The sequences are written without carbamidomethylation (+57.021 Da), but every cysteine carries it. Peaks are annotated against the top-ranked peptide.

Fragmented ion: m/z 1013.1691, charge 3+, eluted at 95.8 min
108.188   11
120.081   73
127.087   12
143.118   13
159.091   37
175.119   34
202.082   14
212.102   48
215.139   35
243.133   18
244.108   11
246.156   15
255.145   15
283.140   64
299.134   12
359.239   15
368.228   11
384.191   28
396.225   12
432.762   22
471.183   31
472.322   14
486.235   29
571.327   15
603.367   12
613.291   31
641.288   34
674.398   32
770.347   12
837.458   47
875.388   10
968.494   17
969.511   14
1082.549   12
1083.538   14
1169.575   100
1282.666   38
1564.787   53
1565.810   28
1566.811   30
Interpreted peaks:
- 120.081: immonium F
- 159.091: immonium W
- 175.119: y1
- 202.082: SN internal
- 212.102: PGG internal
- 215.139: a2
- 243.133: b2
- 244.108: GW internal
- 246.156: y2
- 283.140: PGGA internal
- 299.134: PGGS internal
- 359.239: y3
- 396.225: PGGAI internal
- 471.183: PGGSGD internal
- 472.322: y4
- 603.367: y5
- 674.398: y6
- 837.458: y7
- 968.494: y8
- 1082.549: y9
- 1169.575: y10
- 1282.666: y11
- 1564.787: y15
First choice: EIIGWPGGSGDGIFSPGGAISNMYAMLIAR - 90%
Mods: none; Molecular formula: C136H209N35O40S2; Precursor error: +0.6 ppm; Share of listed intensity explained: 69%; Bonds covered: 13 of 29; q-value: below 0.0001; Source protein: Glutamate decarboxylase 2 (Gad2, P48320); Protein positions: 226-255; Organism: Mus musculus; Order not fixed by the main ion series: E1-I2, I3-S15, P16-A19

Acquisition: The analysed material came from Mus musculus. Sample conditions: strain: C57BL/6J; material: hippocampus; time: 7 days after status epilepticus induction. The enzyme used for digestion was trypsin. Tandem mass spectra were obtained on Q Exactive.